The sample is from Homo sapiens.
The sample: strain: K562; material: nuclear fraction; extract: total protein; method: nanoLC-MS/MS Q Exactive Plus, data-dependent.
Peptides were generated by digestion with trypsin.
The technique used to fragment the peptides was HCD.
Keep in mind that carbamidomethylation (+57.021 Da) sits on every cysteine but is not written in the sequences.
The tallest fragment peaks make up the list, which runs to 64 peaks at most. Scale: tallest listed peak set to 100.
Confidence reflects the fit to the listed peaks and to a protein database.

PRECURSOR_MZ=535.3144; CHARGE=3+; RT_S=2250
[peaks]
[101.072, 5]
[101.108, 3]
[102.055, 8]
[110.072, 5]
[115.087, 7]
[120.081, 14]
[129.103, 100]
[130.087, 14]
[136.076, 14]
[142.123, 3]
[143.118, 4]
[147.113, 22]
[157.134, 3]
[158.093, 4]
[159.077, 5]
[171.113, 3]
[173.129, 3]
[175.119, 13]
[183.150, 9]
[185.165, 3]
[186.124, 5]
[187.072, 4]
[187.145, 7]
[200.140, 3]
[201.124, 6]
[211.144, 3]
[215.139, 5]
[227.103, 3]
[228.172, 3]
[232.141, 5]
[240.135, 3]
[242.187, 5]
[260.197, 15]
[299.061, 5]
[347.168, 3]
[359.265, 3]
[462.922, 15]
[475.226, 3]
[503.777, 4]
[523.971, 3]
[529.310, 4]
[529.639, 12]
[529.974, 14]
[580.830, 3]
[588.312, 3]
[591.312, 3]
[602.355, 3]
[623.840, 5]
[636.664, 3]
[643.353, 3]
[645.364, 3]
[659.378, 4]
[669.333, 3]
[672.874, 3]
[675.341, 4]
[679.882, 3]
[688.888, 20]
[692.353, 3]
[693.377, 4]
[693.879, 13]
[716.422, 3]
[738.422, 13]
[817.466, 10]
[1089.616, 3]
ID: KVSSLSGKTEEVVLK
Conf.: confident
Modified residues: none; Formula: C70H126N18O24; Share of listed intensity explained: 56%; Cleavages seen: 11 of 14; Protein's organism: Homo sapiens; Order not shown by the fragments: S4-L5, E10-V12
Ions assigned: 101.108 = a1+ | 102.055 = Imm-E | 129.103 = y1-H2O+ | 130.087 = y1-NH3+ | 147.113 = y1+ | 211.144 = b2-NH3+ | 228.172 = b2+ | 242.187 = y2-H2O+ | 260.197 = y2+ | 359.265 = y3+ | 529.310 = precursor-H2O+++ | 529.639 = precursor-NH3+++ | 529.974 = precursor-NH3+++ isotope | 602.355 = b6+ | 645.364 = y12++ | 659.378 = b7+ | 672.874 = b13++ | 679.882 = y13-H2O++ | 688.888 = y13++ | 716.422 = y6+ | 738.422 = y14++ | 817.466 = y7+ | 1089.616 = y10+